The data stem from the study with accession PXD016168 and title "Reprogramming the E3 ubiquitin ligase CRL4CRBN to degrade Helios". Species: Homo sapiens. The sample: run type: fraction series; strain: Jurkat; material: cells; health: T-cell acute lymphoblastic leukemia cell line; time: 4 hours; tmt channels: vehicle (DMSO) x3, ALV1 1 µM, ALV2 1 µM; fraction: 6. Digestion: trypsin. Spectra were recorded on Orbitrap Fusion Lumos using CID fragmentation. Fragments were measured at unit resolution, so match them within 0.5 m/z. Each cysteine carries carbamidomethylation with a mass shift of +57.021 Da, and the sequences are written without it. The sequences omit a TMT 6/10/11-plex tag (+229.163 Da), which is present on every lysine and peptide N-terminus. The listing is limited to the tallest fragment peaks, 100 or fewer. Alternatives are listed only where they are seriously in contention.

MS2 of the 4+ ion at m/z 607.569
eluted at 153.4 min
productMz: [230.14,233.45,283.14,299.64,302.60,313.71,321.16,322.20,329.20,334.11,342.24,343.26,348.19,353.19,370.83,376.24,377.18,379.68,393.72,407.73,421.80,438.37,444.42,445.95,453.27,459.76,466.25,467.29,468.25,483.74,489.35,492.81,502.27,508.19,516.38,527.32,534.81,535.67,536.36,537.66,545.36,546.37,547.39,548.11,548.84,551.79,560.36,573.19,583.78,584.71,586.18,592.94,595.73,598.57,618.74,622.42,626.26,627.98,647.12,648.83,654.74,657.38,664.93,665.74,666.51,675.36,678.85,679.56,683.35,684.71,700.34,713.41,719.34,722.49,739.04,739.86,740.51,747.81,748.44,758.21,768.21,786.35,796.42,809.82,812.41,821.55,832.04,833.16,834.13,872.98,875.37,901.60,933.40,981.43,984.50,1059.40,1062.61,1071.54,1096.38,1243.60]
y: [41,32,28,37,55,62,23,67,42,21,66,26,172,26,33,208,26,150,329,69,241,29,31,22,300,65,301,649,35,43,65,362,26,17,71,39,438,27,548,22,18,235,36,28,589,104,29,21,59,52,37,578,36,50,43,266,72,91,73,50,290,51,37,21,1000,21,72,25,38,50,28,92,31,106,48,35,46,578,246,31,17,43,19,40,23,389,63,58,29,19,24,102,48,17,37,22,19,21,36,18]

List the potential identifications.
VHCCFYFISPFGHGLK
Confidence: 99%

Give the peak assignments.
329.20 [b1] | 376.24 [y1] | 377.18 [y1 M+1] | 393.72 [b4(2+)] | 438.37 [a2] | 466.25 [b2] | 467.29 [b5(2+)] | 489.35 [y2] | 492.81 [y7(2+)] | 536.36 [y8(2+)] | 546.37 [y3] | 547.39 [y3 M+1] | 548.84 [b6(2+)] | 592.94 [y9(2+)] | 622.42 [b7(2+)] | 626.26 [b3] | 627.98 [b13(3+)] | 654.74 [y14(3+)] | 666.51 [y10(2+)] | 683.35 [y4] | 713.41 [b9-H2O(2+)] | 722.49 [b9(2+) or y5-H2O] | 740.51 [y5] | 747.81 [y11(2+)] | 786.35 [b4] | 821.55 [y12(2+)] | 901.60 [y13(2+)] | 933.40 [b5] | 984.50 [y7] | 1071.54 [y8] | 1096.38 [b6] | 1243.60 [b7]

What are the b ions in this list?
b1, b2, b3, b4, b5, b6, b7 and b13.